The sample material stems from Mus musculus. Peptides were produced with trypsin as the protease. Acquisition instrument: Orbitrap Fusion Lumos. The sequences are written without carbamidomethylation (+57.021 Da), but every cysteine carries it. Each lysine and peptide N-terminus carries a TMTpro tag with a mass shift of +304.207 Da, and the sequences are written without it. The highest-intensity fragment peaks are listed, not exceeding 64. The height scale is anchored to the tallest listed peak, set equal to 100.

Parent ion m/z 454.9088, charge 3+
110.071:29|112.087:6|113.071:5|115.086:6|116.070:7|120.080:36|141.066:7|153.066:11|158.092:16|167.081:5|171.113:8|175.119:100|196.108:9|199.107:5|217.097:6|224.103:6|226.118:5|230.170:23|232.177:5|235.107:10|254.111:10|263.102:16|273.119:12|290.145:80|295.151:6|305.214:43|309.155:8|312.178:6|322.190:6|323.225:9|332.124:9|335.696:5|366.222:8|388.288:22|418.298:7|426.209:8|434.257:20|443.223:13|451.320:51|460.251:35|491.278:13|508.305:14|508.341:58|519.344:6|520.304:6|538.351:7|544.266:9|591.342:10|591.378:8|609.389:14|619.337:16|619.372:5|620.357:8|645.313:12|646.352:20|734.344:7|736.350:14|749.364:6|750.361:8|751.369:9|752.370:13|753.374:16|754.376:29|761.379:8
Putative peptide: EGQVTTMHR
Match probability: 0.99
Molecular formula: C50[13C]7H96N16[15N]2O18S | Theoretical neutral mass: 1361.7046 Da | Measured neutral mass: 1361.705 Da
Assigned peaks: y1 at 175.119 | tag ion at 305.214 | imm. H at 110.071 | b1 at 434.257 | y1-NH3 at 158.092 | b3 at 619.337 | b2 at 491.278 | y3 at 443.223 | y5 at 645.313 | a3 at 591.342 | y4 at 544.266 | imm. R-NH3 at 112.087 | y2-NH3 at 295.151 | y2 at 312.178